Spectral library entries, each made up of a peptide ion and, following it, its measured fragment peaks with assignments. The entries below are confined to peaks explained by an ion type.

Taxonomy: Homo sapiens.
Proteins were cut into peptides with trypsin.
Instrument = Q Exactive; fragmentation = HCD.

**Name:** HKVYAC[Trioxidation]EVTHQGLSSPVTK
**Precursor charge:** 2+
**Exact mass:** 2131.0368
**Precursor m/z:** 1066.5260
|| Peak m/z || Int. (%) || annotation ||
|| 110.071 || 47 || imm(H) ||
|| 129.102 || 39 || y1-18 ||
|| 248.147 || 20 || b2-18 ||
|| 248.163 || 23 || y2 ||
|| 266.161 || 54 || b2 ||
|| 298.176 || 8 || int. PVT ||
|| 347.218 || 38 || b3-18 ||
|| 365.229 || 65 || b3 ||
|| 444.281 || 82 || y4 ||
|| 528.291 || 24 || b4 ||
|| 531.312 || 35 || y5 ||
|| 581.320 || 8 || b5-18 ||
|| 599.329 || 49 || b5 ||
|| 618.343 || 46 || y6 ||
|| 731.426 || 12 || y7 ||
|| 757.853 || 8 || b13^2+ ||
|| 788.449 || 56 || y8 ||
|| 835.881 || 8 || b15-18^2+ ||
|| 879.364 || 58 || b7 ||
|| 899.479 || 16 || y9-17 ||
|| 916.506 || 39 || y9 ||
|| 933.944 || 8 || y17^2+ ||
|| 942.947 || 13 || b17^2+ ||
|| 950.437 || 10 || a8 ||
|| 978.433 || 37 || b8 ||
|| 997.993 || 11 || y18^2+ ||
|| 1053.565 || 63 || y10 ||
|| 1057.518 || 26 || prec-18^2+ ||
|| 1061.473 || 11 || b9-18 ||
|| 1079.473 || 12 || b9 ||
|| 1136.603 || 7 || y11-18 ||
|| 1154.613 || 100 || y11 ||
|| 1198.532 || 9 || b10-18 ||
|| 1216.539 || 13 || b10 ||
|| 1253.683 || 57 || y12 ||
|| 1344.600 || 18 || b11 ||
|| 1382.729 || 25 || y13 ||
|| 1514.710 || 18 || b13 ||
|| 1533.714 || 25 || y14 ||
|| 1583.722 || 10 || b14-18 ||
|| 1601.738 || 9 || b14 ||
|| 1604.754 || 12 || y15 ||
|| 1670.766 || 12 || b15-18 ||
|| 1688.771 || 9 || b15 ||
|| 1767.820 || 22 || y16 ||
|| 1866.885 || 18 || y17 ||
//
Posterior probability: 0.90

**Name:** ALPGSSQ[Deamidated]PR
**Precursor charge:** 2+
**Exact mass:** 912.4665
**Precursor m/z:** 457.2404
|| Peak m/z || Int. (%) || annotation ||
|| 112.087 || 4 || imm(R-17) ||
|| 127.086 || 9 || int. PG-28 ||
|| 155.081 || 19 || int. PG ||
|| 157.133 || 36 || a2 ||
|| 175.119 || 19 || y1 ||
|| 183.149 || 9 || int. LP-28 ||
|| 185.128 || 9 || b2 ||
|| 211.144 || 7 || int. LP ||
|| 242.113 || 7 || int. PGS ||
|| 255.145 || 6 || y2-17 ||
|| 272.171 || 51 || y2 ||
|| 356.174 || 20 || y7-18^2+ ||
|| 365.179 || 100 || y7^2+ ||
|| 488.246 || 9 || y4 ||
|| 575.277 || 30 || y5 ||
|| 614.288 || 6 || y6-18 ||
|| 632.298 || 94 || y6 ||
|| 729.351 || 69 || y7 ||
//
Posterior probability: 0.98

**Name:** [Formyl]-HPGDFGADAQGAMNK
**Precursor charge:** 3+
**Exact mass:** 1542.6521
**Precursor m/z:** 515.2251
|| Peak m/z || Int. (%) || annotation ||
|| 101.071 || 19 || imm(Q) ||
|| 104.053 || 19 || imm(M) ||
|| 110.071 || 24 || imm(H) ||
|| 120.081 || 37 || imm(F) ||
|| 129.066 || 11 || int. GA ||
|| 129.102 || 60 || y1-18 ||
|| 130.086 || 7 || y1-17 ||
|| 147.112 || 14 || y1 ||
|| 159.076 || 20 || int. AD-28 ||
|| 166.061 || 19 || b1 ||
|| 187.071 || 18 || int. AD ||
|| 200.103 || 8 || int. AQ ||
|| 244.093 || 7 || int. GAD ||
|| 244.129 || 15 || y2-17 ||
|| 246.090 || 6 || int. MN ||
|| 257.124 || 7 || int. AQG ||
|| 261.155 || 38 || y2 ||
|| 270.108 || 15 || int. PGD ||
|| 320.133 || 11 || b3 ||
|| 392.196 || 22 || y3 ||
|| 435.162 || 40 || b4 ||
|| 463.233 || 10 || y4 ||
|| 474.198 || 18 || int. PGDFG ||
|| 520.254 || 83 || y5 ||
|| 545.233 || 7 || int. PGDFGA ||
|| 554.235 || 12 || a5 ||
|| 582.229 || 31 || b5 ||
|| 631.285 || 39 || y6-17 ||
|| 639.250 || 100 || b6 ||
|| 648.311 || 20 || y6 ||
|| 682.293 || 9 || a7 ||
|| 710.287 || 38 || b7 ||
|| 719.347 || 13 || y7 ||
|| 825.314 || 95 || b8 ||
|| 834.374 || 11 || y8 ||
|| 896.350 || 12 || b9 ||
//
Posterior probability: 0.90